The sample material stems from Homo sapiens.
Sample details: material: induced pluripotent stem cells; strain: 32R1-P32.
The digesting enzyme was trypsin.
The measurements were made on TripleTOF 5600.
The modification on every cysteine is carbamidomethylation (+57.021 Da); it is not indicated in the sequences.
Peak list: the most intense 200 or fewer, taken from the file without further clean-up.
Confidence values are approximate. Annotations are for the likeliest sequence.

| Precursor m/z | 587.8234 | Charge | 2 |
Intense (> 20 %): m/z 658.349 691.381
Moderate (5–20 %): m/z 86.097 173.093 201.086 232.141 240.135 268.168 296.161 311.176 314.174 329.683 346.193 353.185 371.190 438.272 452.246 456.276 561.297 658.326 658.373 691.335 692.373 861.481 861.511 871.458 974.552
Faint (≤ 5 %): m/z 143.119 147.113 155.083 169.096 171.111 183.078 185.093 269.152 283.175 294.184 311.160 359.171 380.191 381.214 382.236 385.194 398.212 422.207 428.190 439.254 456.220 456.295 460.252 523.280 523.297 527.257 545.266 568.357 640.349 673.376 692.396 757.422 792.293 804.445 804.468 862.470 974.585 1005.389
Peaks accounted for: 147.113 [y_1], 294.184 [y_2], 381.214 [y_3], 452.246 [y_4], 523.280 [y_5], 691.381 [y_7], 346.193 [y_7++], 804.468 [y_8], 861.481 [y_9], 974.552 [y_10], 523.297 [y_11++], 201.086 [b_2], 314.174 [b_3], 371.190 [b_4], 673.376 [y_7-H2O], 183.078 [b_2-H2O], 296.161 [b_3-H2O], 353.185 [b_4-H2O], 173.093 [a_2], 143.119 [internal LG-CO], 169.096 [internal PA], 171.111 [internal LG], 240.135 [internal PAA], 86.097 [L/I immonium]
Match: EALGIPAAASFK (confident, 99%)
Elemental formula: C54H87N13O16; Calculated monoisotopic mass: 1173.6394 Da; Precursor error: -6.1 ppm; Organism: Homo sapiens; Order not shown by the fragments: P6-A7